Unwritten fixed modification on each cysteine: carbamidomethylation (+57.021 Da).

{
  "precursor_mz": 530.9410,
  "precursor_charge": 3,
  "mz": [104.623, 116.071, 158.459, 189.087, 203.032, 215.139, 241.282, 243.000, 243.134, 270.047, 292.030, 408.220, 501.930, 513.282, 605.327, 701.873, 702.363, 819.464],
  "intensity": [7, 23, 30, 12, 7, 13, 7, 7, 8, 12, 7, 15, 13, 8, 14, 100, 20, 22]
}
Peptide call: STGSDVDRQKLQEK (0.60)
Measured neutral mass: 1589.801 Da
Fragment ions: b2 189.087, y13(3+) 501.930, y12(2+) 701.873

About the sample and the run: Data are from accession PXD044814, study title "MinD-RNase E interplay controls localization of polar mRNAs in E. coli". Sample species: Escherichia coli. Sample details: strain: chi1488 (minicell-producing); material: minicells (cell poles); extract: anti-GFP pull-down of MS2-GFP-bound RNA, on-bead tryptic digest. Proteins were cut into peptides with trypsin. Instrument: Q Exactive Plus. The peak lists were processed by MaxQuant, which moves fragments of known charge to their 1+ m/z.